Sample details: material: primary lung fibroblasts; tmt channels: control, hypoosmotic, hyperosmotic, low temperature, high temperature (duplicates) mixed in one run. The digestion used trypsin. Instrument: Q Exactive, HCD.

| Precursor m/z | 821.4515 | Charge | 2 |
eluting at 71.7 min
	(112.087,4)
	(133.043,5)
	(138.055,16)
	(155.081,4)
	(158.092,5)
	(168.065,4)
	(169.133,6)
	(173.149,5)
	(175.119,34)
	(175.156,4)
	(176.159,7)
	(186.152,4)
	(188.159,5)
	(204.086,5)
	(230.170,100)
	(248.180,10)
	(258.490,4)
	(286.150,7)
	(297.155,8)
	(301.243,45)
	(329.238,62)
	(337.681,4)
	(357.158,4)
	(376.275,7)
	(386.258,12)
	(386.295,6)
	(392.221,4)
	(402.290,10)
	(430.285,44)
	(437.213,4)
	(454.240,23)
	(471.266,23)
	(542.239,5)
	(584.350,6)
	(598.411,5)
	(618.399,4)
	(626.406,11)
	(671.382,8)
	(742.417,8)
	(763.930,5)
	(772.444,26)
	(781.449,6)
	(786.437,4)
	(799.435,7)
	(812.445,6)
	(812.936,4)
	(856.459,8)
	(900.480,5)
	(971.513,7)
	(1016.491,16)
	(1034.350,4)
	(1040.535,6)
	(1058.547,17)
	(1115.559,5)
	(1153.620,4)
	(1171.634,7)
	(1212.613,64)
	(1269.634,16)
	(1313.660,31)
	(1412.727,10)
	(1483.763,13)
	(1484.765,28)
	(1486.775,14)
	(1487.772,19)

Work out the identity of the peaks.
175.12,y(1) +R
471.27,y(4) +PAQ
584.35,y(5) +L
671.38,y(6) +S
742.42,y(7) +A
856.46,y(8) +N
1016.49,y(9) +C[Carbamidomethyl]
1115.56,y(10) +V
1212.61,y(11) +P
1313.66,y(12) +T
329.24,b(1) +[TMT6plex]-V
430.29,b(2) +T
626.41,b(4) +PV
786.44,b(5) +C[Carbamidomethyl]
900.48,b(6) +N
971.51,b(7) +A
1058.55,b(8) +S
1171.63,b(9) +L
158.09,y(1)-NH3
286.15,y(2)-NH3
454.24,y(4)-NH3
1040.54,b(8)-H2O
1153.62,b(9)-H2O
301.24,a(1)
402.29,a(2)
598.41,a(4)
812.45,precursor-H2O²⁺
812.94,precursor-NH3²⁺
297.16,internal-PAQ
357.16,internal-PVC[Carbamidomethyl]
542.24,internal-PVC[Carbamidomethyl]NA
112.09,Imm-R-NH3
133.04,Imm-C(cam)
230.17,whole tag

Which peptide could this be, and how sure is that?
[TMT6plex]-VTPVC[Carbamidomethyl]NASLPAQR (confident)

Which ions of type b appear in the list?
b1, b2, b4, b5, b6, b7, b8 and b9.

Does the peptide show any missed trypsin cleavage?
No, none.

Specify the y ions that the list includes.
y1, y4, y5, y6, y7, y8, y9, y10, y11 and y12.